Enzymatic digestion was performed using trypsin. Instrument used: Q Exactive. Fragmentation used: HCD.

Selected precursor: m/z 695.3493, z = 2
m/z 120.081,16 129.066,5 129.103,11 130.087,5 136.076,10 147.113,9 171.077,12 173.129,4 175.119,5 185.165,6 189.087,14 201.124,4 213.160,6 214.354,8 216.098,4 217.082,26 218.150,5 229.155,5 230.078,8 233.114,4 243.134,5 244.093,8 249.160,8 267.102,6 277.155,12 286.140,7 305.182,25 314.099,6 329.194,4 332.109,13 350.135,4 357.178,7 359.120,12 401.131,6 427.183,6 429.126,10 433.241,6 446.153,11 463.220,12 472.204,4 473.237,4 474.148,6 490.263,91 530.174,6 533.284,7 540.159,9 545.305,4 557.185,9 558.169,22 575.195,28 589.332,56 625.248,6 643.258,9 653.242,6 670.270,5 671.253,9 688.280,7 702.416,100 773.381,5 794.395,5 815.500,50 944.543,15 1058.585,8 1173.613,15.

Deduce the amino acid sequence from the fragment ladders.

Converting the precursor at m/z 695.3493 (2+) to neutral mass gives 1388.684 Da.

Series: y; read from: C-terminus; start: water plus a proton (19.018):
y1 147.113: +128.095 = K
y2 218.150: +71.037 = A
y3 305.182: +87.032 = S
y4 433.241: +128.059 = Q
y5 490.263: +57.022 = G
y6 589.332: +99.069 = V
y7 702.416: +113.084 = L/I
y8 815.500: +113.084 = L/I
y9 944.543: +129.043 = E
y10 1058.585: +114.042 = N
y11 1173.613: +115.028 = D
MH+ minus the last y ion: 216.08 = possibly D + T, or E + S

Take a proton (1.007) as the start and read the b series from the N-terminus:
b2 217.082: +216.075 = possibly D + T, or E + S
b3 332.109: +115.027 = D
b4 446.153: +114.044 = N
b5 575.195: +129.042 = E
b6 688.280: +113.085 = L/I

So far the sequence reads {216.075}DNELLVGQSAK, with masses in place of the unread parts. L = Leu or Ile.

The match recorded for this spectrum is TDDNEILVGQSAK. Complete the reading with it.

TD accounts for the 216.075 gap (calc. 216.075).
The whole peptide comes to 1388.678 Da, against 1388.684 measured.

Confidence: very high
Annotated peaks:
ion	m/z
y7	702.416
y5	490.263
y6	589.332
y8	815.500
b5	575.195
b2	217.082
y3	305.182
b5-17	558.169
y9	944.543
y11	1173.613
a2	189.087
b3	332.109
internal DNE	359.120
b4	446.153
y1-18	129.103
b4-17	429.126
b6-17	671.253
b5-18	557.185
y1	147.113
internal DN	230.078
y10	1058.585
internal NE	244.093
b6	688.280
internal NEI	357.178
y4	433.241
internal LV	213.160
b3-18	314.099
internal LV-28	185.165
internal DDNE	474.148
y2	218.150
y1-17	130.087
b6-18	670.270
internal EI	243.134
y2-17	201.124
internal QS	216.098
internal DNEI	472.204
y5-17	473.237